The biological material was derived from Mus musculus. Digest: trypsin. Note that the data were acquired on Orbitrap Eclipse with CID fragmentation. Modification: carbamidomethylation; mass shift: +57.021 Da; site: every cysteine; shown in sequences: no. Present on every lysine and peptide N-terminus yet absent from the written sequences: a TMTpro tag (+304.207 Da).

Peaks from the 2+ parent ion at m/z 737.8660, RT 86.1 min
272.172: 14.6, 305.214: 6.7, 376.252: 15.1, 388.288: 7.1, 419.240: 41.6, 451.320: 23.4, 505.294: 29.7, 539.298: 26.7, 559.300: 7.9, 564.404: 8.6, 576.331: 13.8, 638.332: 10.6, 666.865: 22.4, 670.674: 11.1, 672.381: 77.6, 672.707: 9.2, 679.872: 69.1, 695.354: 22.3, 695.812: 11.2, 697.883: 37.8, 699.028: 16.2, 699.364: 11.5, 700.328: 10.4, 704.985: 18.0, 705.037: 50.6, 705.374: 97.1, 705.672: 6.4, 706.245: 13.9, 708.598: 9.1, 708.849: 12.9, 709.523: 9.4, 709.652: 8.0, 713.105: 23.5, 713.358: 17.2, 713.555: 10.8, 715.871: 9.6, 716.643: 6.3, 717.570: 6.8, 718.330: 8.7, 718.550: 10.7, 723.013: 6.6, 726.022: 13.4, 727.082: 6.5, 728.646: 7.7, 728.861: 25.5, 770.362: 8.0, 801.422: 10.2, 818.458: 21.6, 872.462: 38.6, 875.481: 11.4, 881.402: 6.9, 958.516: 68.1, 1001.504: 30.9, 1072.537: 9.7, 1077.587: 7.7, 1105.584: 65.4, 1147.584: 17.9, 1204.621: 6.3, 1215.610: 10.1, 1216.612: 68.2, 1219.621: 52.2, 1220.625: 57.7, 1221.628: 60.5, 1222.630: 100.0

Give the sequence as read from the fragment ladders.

At charge 2+, a precursor m/z of 737.8660 gives a neutral mass of 1473.717 Da.

y series, C-terminal residue first, counted from water plus a proton (19.018):
y2 272.172: +253.154 = perhaps P + R (order unknown)
y3 419.240: +147.068 = F
y? 770.362: +351.122 = residues not identified by this step
Mass difference, last y ion to MH+: 704.36 = residues not identified by this step

The b ladder begins at 1.007 (a proton) and is read from the N-terminus:
b1 376.252: +375.245 = A with the terminal +304.21
b2 505.294: +129.042 = E
b3 576.331: +71.037 = A
b4 705.374: +129.043 = E
b5 818.458: +113.084 = L/I
b6 875.481: +57.023 = G

Between the cleavages of b 875.481 and y 419.240, by the precursor mass: 181.01 = T(+79.97)

Combined: AEAELGT[+79.9663]F(253.154 Da). These steps give only the mass of each gap. Leu and Ile weigh the same, so both are written L.

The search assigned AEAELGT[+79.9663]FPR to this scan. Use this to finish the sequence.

PR accounts for the 253.154 gap (calc. 253.154).
The peptide's calculated mass is 1473.719 Da.

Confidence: near certain
Peak labels: 272.172 = y2, 419.240 = y3, 770.362 = y6, 376.252 = b1, 505.294 = b2, 576.331 = b3, 705.374 = b4, 818.458 = b5, 875.481 = b6, 559.300 = y5-H3PO4, 672.381 = y6-H3PO4, 801.422 = y7-H3PO4, 872.462 = y8-H3PO4, 1001.504 = y9-H3PO4, 958.516 = b7-H3PO4, 1105.584 = b8-H3PO4, 728.861 = prec-H2O(2+), 305.214 = cleaved tag